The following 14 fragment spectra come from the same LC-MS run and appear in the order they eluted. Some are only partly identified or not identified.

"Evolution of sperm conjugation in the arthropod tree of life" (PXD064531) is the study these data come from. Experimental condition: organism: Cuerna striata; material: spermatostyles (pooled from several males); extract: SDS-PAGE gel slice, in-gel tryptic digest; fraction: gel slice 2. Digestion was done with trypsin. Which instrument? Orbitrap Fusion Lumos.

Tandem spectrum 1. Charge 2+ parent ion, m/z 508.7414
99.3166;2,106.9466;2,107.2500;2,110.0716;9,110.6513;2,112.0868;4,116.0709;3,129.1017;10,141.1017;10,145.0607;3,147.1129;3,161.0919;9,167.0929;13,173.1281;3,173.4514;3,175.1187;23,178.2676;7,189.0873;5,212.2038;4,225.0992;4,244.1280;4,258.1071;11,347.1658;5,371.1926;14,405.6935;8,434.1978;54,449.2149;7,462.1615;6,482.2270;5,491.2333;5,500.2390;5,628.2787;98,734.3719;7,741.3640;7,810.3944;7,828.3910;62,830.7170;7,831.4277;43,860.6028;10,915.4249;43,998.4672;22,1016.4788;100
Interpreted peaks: 110.07: imm(H), 112.09: imm(R-NH3), 145.06: SG internal, 161.09: a2, 175.12: y1, 189.09: b2, 258.11: b3-H2O, 347.17: y3, 405.69: y7-H2O(2+), 434.20: y4, 449.21: y8-H2O(2+), 628.28: y5, 741.36: y6, 810.39: y7-H2O, 828.39: y7, 915.42: y8, 1016.48: precursor
Call: TSSIH(cam)SGDR [favoured]
Observed mass: 1015.468 Da

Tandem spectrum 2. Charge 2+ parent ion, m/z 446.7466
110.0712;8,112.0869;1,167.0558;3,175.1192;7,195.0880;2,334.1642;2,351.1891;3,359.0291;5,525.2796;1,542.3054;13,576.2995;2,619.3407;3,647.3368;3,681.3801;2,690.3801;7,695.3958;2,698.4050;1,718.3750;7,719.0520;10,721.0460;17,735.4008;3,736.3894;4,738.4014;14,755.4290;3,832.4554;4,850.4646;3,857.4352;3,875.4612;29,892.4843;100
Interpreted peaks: none
Call: not identified
Observed mass: 891.479 Da

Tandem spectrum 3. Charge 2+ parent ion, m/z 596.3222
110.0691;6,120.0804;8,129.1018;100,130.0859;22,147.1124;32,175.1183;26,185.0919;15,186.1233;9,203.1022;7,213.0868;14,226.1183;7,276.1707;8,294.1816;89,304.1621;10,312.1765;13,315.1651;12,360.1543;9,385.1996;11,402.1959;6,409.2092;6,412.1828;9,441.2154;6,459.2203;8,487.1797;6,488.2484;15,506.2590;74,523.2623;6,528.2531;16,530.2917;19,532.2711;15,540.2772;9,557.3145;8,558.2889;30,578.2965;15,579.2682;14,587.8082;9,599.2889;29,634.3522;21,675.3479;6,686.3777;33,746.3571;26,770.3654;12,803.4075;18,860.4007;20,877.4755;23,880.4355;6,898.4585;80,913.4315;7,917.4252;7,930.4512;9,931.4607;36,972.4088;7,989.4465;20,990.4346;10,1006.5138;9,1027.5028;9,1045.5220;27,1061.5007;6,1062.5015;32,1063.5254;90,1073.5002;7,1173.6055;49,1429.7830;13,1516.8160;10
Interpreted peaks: none
Call: none found
Observed mass: 1190.630 Da

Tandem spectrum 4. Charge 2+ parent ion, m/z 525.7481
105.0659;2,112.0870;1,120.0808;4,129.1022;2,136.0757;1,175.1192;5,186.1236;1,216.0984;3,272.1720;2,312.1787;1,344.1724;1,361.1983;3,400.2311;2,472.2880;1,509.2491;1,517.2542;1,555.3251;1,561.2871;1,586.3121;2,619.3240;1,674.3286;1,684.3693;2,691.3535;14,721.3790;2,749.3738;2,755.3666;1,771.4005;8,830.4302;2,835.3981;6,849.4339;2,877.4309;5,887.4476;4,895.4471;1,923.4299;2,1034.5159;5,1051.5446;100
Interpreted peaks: 112.09: imm(R-NH3), 175.12: y1, 216.10: b2, 272.17: y2, 472.29: y4, 555.33: y5-CH4SO, 619.32: y5, 684.37: y6-CH4SO, 771.40: y7-CH4SO, 835.40: y7
Call: SQSEM(ox)SLPR [uncertain]
Observed mass: 1049.482 Da

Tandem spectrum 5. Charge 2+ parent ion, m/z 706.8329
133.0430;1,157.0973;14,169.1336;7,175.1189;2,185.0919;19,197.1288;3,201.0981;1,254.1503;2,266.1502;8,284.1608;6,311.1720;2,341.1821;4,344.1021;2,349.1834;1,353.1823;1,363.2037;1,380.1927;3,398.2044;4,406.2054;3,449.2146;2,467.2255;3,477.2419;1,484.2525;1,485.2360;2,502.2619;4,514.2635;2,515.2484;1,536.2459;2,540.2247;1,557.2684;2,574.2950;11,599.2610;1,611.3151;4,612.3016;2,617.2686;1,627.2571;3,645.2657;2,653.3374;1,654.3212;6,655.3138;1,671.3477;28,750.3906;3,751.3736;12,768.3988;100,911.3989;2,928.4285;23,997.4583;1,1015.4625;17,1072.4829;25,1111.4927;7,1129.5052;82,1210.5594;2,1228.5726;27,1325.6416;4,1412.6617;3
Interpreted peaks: 133.04: imm(C(cam)), 157.10: a2, 169.13: PV-CO internal, 175.12: y1, 185.09: b2, 197.13: PV internal, 254.15: PVG internal, 266.15: b3-H2O, 284.16: b3, 311.17: PVGG internal, 341.18: b4, 349.18: y3, 363.20: PPPA internal, 380.19: b5-H2O, 398.20: b5, 406.21: y4, 467.23: b6-H2O, 477.24: y5, 485.24: b6, 557.27: y6-NH3, 574.30: y6, 617.27: a7, 627.26: b7-H2O, 645.27: b7, 653.34: y7-H2O, 654.32: y7-NH3, 671.35: y7, 750.39: y8-H2O, 751.37: y8-NH3, 768.40: y8, 911.40: y9-NH3, 928.43: y9, 997.46: y10-H2O, 1015.46: y10, 1072.48: y11, 1111.49: y12-H2O, 1129.51: y12, 1210.56: y13-H2O, 1228.57: y13, 1412.66: precursor
Call: SPVGGSC(cam)PPPAGSSR [favoured]
Observed mass: 1411.651 Da

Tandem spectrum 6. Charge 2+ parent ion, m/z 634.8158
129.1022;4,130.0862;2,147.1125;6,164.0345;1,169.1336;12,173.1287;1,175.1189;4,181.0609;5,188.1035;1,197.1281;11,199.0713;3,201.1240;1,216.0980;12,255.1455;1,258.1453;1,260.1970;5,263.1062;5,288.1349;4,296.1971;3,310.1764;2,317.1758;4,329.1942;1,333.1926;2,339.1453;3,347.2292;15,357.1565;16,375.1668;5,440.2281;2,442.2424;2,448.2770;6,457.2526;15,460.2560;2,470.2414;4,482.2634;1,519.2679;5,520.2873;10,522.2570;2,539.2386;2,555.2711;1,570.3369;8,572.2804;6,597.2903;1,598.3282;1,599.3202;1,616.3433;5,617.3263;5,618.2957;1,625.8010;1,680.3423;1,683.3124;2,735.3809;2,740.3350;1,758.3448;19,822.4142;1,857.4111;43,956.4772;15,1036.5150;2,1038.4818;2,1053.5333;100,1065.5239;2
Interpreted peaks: 169.13: PV-CO internal, 175.12: y1, 188.10: a2, 197.13: PV internal, 199.07: b2-NH3, 216.10: b2, 255.15: y2-NH3, 296.20: PVV internal, 329.19: y3, 440.23: y4-NH3, 457.25: y4, 482.26: PVVE(cam) internal, 572.28: y5, 597.29: PVVE(cam)D internal, 740.34: y6-H2O, 758.34: y6, 857.41: y7, 956.48: y8, 1036.52: y9-NH3, 1053.53: y9
Call: SQPVVE(cam)DQGPR [favoured]
Observed mass: 1267.617 Da

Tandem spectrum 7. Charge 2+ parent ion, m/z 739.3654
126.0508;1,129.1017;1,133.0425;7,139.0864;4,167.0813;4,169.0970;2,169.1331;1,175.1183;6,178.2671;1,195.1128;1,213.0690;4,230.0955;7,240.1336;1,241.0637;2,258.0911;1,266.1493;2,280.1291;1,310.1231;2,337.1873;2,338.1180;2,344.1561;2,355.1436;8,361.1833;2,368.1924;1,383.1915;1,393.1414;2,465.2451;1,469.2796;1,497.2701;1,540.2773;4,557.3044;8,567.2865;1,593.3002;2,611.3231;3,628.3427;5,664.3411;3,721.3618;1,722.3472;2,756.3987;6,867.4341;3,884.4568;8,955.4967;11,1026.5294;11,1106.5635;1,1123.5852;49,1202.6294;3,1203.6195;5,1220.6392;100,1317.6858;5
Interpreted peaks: 133.04: a1, 169.10: PA internal, 175.12: y1, 195.11: PP internal, 230.10: a2, 240.13: PAA internal, 258.09: b2, 266.15: PPA internal, 337.19: PPAA internal, 344.16: y3-NH3, 355.14: b3, 361.18: y3, 368.19: PAAQ internal, 383.19: PVGE internal, 465.25: PPAAQ internal, 540.28: y5-NH3, 557.30: y5, 567.29: PAAQQA internal, 593.30: PPAAQQ internal, 628.34: y6, 756.40: y7, 867.43: y8-NH3, 884.46: y8, 955.50: y9, 1026.53: y10, 1106.56: y11-NH3, 1123.59: y11, 1202.63: y12-H2O, 1203.62: y12-NH3, 1220.64: y12, 1317.69: y13
Call: C(cam)PPPAAQQAPVGER [secure]
Bond coverage: 11 of 13 | Observed mass: 1476.716 Da | Cleavage: one end was not made by the enzyme

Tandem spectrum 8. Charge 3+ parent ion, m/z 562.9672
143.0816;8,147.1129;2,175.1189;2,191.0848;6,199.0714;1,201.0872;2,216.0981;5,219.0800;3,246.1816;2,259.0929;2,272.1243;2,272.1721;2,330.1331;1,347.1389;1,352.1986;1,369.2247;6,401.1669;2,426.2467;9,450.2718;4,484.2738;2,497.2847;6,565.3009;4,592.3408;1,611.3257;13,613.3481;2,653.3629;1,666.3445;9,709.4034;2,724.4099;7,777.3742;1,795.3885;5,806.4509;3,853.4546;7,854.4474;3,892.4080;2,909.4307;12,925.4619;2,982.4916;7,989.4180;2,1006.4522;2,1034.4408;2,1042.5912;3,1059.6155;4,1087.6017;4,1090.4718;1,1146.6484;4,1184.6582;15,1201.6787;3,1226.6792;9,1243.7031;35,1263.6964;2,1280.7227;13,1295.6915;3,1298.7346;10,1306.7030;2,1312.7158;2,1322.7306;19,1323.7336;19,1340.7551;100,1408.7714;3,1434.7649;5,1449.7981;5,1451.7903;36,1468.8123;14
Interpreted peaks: 175.12: y1, 191.08: a2, 219.08: b2, 272.17: y2, 347.14: b3, 352.20: y3-NH3, 369.22: y3, 613.35: y11-H2O(2+), 1042.59: y9-NH3, 1059.62: y9, 1146.65: y10, 1226.68: y11-NH3, 1243.70: y11, 1323.73: y12-NH3, 1340.76: y12, 1451.79: y13-NH3, 1468.81: y13
Call: SMQPPSPPRPSRPPR [secure]
Bond coverage: 8 of 14 | Observed mass: 1685.880 Da | Cleavage: one end was not made by the enzyme

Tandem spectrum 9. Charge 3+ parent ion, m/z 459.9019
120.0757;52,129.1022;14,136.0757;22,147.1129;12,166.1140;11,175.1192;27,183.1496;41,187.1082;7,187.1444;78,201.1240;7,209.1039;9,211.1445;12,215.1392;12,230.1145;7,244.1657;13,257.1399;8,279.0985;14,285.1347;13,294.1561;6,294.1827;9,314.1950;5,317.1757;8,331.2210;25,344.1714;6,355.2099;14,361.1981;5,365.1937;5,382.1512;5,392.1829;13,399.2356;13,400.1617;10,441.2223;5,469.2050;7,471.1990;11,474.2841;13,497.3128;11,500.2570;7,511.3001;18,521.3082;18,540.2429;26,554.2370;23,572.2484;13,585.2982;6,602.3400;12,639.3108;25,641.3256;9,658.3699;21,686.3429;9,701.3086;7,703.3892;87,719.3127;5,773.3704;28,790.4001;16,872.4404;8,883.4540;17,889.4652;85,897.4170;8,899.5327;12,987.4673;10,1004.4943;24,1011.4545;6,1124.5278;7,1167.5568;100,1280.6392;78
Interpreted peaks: 129.10: y1-H2O, 147.11: y1, 201.12: y2-NH3, 257.14: a2, 285.13: b2, 294.16: GVH internal, 355.21: y3, 365.19: GVHA internal, 382.15: b3-H2O, 400.16: b3, 441.22: FGVH internal, 471.20: b4, 511.30: y5, 554.24: b5-H2O, 572.25: b5, 658.37: y6, 701.31: b6-H2O, 719.31: b6, 889.47: y8-NH3
Call: HFDATFFGVHAK at M+1 [probable]
Bond coverage: 8 of 11 | Observed mass: 1376.684 Da (M+1 peak)

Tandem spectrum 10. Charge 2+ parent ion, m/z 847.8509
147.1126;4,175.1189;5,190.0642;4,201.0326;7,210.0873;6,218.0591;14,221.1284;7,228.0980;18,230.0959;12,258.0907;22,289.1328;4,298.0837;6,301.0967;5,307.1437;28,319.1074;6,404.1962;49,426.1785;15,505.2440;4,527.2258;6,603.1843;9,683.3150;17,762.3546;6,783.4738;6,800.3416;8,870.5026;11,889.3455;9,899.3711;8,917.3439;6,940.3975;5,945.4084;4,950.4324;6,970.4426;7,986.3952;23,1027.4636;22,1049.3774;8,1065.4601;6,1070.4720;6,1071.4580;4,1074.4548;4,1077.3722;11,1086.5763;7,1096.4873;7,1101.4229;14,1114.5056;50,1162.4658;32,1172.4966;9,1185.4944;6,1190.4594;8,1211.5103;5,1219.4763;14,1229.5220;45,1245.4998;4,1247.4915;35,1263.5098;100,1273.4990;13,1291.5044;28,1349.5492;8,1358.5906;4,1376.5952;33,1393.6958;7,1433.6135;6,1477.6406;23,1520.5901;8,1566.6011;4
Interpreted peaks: none
Call: no peptide assigned
Observed mass: 1693.687 Da

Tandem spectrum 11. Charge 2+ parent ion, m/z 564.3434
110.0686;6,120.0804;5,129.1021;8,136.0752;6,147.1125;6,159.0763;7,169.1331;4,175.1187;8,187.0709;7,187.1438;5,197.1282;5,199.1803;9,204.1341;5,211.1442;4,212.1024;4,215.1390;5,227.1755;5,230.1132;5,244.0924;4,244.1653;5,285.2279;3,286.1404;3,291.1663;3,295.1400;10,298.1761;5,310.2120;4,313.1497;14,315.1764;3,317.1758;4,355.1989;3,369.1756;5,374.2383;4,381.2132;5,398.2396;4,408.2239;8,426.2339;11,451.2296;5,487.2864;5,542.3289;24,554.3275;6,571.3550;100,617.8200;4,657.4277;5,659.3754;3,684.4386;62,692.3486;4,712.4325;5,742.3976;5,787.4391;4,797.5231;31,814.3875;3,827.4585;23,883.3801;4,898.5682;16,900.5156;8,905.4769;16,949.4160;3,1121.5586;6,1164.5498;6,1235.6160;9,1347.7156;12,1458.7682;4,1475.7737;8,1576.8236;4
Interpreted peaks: 159.08: GT internal, 175.12: y1, 187.14: TI-CO internal, 197.13: TI-H2O internal, 199.18: II-CO internal, 211.14: IP internal, 212.10: b3-H2O, 215.14: TI internal, 227.18: II internal, 230.11: b3, 310.21: PLV internal, 313.15: b4-H2O, 426.23: b5-H2O, 554.33: y5-NH3, 571.36: y5, 684.44: y6, 797.52: y7, 898.57: y8
Call: AGTTIIPLVSR [secure]
Bond coverage: 5 of 10 | Observed mass: 1126.672 Da | Cleavage: one end was not made by the enzyme

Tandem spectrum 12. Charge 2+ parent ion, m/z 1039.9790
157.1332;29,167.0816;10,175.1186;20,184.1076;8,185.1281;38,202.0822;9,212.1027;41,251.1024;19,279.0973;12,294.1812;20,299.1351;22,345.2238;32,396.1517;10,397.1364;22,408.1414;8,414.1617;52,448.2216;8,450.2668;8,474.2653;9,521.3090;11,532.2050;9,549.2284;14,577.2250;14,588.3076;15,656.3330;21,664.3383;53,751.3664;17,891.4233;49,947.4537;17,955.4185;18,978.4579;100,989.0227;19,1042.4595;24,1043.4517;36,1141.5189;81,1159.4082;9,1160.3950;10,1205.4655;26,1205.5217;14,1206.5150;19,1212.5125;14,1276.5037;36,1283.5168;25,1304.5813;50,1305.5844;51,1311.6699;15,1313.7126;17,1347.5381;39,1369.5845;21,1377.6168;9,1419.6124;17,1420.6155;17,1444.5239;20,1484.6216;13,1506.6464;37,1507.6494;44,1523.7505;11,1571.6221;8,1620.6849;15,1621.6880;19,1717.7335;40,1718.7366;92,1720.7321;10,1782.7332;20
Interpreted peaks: 157.13: a2, 175.12: y1, 185.13: b2, 345.22: y3, 474.27: y4, 588.31: y5, 751.37: y6, 891.42: y8-CH4SO, 955.42: y8, 978.46: y9-CH4SO, 1042.46: y9, 1141.52: y10-CH4SO, 1205.52: y10, 1206.52: y10+i, 1304.58: y11-CH4SO, 1305.58: y11-CH4SO+i, 1419.61: y12-CH4SO, 1420.62: y12-CH4SO+i, 1506.65: y13-CH4SO, 1507.65: y13-CH4SO+i, 1620.68: y14-CH4SO, 1621.69: y14-CH4SO+i, 1717.73: y15-CH4SO
Call: ALLPNSDYYSGM(ox)YNQ(deam)GLR [favoured]; or ALLPNSDYYSGM(ox)YN(deam)QGLR [outside chance]
Localization is not certain.
Observed mass: 2077.943 Da

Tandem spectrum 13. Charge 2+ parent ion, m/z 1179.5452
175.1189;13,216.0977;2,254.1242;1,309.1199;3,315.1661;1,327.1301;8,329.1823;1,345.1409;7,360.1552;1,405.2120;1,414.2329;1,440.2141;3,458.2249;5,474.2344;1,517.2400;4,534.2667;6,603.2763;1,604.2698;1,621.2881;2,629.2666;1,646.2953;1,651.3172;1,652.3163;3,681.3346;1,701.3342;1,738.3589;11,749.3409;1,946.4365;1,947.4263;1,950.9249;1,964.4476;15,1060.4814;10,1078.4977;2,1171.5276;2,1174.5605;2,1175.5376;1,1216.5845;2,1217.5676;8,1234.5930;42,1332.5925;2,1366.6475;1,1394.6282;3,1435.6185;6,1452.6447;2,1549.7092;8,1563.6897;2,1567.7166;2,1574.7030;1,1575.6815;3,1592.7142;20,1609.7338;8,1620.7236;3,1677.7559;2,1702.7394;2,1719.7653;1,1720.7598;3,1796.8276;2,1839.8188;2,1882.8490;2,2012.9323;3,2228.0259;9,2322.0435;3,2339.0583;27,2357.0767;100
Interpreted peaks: 175.12: y1, 216.10: SQ internal, 327.13: b3-H2O, 329.18: SQL internal, 345.14: b3, 360.16: PFD internal, 405.21: QLY internal, 440.21: b4-H2O, 458.22: b4, 517.24: y4-NH3, 534.27: y4, 603.28: b5-H2O, 604.27: b5-NH3, 621.29: b5, 646.30: PYDNR internal, 681.33: y5, 738.36: y6, 749.34: b6, 946.44: y8-H2O, 947.43: y8-NH3, 950.92: y15(2+), 964.45: y8, 1216.58: y10-H2O, 1217.57: y10-NH3, 1234.59: y10, 1332.59: y11-NH3, 1394.63: b11, 1592.71: y13-NH3, 1609.73: y13, 1620.72: b13, 1677.76: b14, 1719.77: y14-H2O, 1720.76: y14-NH3, 1882.85: y15-H2O
Call: ESQLYQPYDNRPEGFPFDR [secure]
Bond coverage: 10 of 18 | Observed mass: 2357.076 Da

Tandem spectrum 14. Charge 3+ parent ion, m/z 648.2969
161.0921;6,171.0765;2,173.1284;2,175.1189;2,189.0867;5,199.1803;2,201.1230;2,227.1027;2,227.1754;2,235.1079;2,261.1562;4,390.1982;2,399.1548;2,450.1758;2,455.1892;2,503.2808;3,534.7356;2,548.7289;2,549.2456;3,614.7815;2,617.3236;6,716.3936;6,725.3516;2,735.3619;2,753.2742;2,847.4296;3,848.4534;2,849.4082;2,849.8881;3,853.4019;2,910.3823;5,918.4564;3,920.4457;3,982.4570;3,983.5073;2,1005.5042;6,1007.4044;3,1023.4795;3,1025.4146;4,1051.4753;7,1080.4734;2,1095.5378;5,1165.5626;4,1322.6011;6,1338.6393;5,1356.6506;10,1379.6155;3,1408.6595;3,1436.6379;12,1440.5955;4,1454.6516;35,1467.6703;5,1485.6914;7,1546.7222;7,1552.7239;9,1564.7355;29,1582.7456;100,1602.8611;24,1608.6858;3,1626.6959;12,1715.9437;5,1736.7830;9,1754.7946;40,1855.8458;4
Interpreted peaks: 161.09: a2, 171.08: b2-H2O, 173.13: SL-CO internal, 189.09: b2, 199.18: LI-CO internal, 201.12: SL internal, 227.18: LI internal, 261.16: y3, 390.20: y4, 503.28: y5, 617.32: y6, 716.39: y7, 847.43: y8, 1005.50: y10, 1007.40: b10-H2O, 1025.41: b10, 1440.60: b14, 1467.67: y14-H2O, 1485.69: y14, 1564.74: y15-H2O, 1582.75: y15, 1736.78: y17-H2O, 1754.79: y17, 1855.85: y18
Call: STGDPESLISAMVNLEGGK plus a calcium ion in place of two protons (+37.947 Da), site not determined [probable]
Observed mass: 1941.869 Da